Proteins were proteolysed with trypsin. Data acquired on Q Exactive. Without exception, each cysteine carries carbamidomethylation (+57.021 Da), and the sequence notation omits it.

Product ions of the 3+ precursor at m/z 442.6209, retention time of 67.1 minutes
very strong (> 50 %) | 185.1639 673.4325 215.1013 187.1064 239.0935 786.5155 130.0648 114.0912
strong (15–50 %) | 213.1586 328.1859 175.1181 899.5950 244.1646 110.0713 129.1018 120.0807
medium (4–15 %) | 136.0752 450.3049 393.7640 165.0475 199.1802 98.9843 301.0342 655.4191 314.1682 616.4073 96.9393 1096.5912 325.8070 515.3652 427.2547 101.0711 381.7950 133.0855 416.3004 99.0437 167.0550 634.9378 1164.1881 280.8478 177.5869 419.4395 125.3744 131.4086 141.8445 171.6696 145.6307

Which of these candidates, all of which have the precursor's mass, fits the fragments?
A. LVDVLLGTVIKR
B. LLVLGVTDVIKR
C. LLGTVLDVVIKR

Choice A (LVDVLLGTVIKR). How many b and y ions does each candidate match? 12 for A, 3 for B and 3 for C.

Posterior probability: 0.99
Peak labels:
175.1181  y1+
416.3004  y3+
515.3652  y4+
616.4073  y5+
673.4325  y6+
786.5155  y7+
393.7640  y7++
899.5950  y8+
450.3049  y8++
213.1586  b2+
328.1859  b3+
427.2547  b4+
655.4191  y6-H2O+
185.1639  a2+
187.1064  internal VD-CO
215.1013  internal VD
314.1682  internal VDV